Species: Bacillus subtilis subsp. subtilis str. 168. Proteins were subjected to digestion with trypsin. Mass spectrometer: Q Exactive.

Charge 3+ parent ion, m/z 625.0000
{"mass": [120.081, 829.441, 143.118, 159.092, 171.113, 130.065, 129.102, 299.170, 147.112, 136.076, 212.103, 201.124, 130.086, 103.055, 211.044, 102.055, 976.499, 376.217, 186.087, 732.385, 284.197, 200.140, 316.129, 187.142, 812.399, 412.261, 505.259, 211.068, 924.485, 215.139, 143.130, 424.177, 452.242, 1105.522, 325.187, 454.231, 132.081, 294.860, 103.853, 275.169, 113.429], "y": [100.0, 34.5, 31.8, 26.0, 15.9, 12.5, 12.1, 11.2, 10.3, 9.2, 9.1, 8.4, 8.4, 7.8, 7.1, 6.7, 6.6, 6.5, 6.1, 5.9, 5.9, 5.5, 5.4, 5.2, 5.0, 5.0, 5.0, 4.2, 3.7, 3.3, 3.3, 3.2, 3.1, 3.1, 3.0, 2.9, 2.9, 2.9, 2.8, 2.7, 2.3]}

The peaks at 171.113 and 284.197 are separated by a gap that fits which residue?
Difference 113.084, in line with leucine or isoleucine (L/I) (residue mass 113.084).

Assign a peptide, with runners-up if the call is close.
GLLANLWEFPNLETQK 99%

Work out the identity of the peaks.
120.081 (immonium F); 829.441 (y(7)); 143.118 (a(2)); 159.092 (immonium W); 171.113 (b(2)); 129.102 (y(1)-H2O); 299.170 (int. LAN); 147.112 (y(1)); 212.103 (int. PN); 130.086 (y(1)-NH3); 102.055 (immonium E); 976.499 (y(8)); 376.217 (y(3)); 186.087 (int. AN); 732.385 (y(6)); 284.197 (b(3)); 316.129 (int. WE); 812.399 (y(7)-NH3); 505.259 (y(4)); 452.242 (b(5)-NH3); 325.187 (int. PNL); 275.169 (y(2))

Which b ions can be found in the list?
b2 and b3.

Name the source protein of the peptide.
Adenine DNA glycosylase (mutY, O31584), residues 263 to 278.